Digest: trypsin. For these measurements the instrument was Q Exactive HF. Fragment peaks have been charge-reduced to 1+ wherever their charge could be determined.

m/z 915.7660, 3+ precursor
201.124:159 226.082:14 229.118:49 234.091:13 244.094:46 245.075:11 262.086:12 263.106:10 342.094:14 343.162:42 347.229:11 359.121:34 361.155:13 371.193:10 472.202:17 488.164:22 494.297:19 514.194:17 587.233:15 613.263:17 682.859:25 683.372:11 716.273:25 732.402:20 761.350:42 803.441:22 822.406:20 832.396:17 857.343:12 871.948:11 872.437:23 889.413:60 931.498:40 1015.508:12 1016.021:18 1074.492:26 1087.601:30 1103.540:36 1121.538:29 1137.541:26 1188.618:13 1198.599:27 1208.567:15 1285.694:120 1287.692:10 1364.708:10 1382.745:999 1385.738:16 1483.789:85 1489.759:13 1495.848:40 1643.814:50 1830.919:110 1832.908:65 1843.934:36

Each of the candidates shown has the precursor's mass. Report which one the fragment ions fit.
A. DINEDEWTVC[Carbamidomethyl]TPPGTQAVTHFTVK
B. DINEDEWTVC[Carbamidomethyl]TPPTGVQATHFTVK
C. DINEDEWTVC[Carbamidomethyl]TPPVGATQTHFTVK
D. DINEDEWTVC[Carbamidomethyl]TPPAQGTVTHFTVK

Answer: B
Matched fragment ions of the b and y series: 18 for A, 21 for B, 18 for C and 18 for D.

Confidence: firm, 99%
Fragment matches:
1382.745,y13
201.124,a2
1285.694,y12
1483.789,y14
1643.814,y15
229.118,b2
244.094,int. NE
343.162,b3
931.498,y8
1843.934,y17
359.121,int. NED
1087.601,y10
1137.541,y20++
682.859,y13-H2O++
716.273,b6
803.441,y7
488.164,int. NEDE
732.402,y6
822.406,y15++
494.297,y4
472.202,b4
587.233,b5
226.082,int. NE-H2O
234.091,int. C[Carbamidomethyl]T-CO
361.155,int. TVC[Carbamidomethyl]
1188.618,y11
262.086,int. C[Carbamidomethyl]T
1015.508,y18++
347.229,y3
871.948,y16++
245.075,int. ED
683.372,y13-NH3++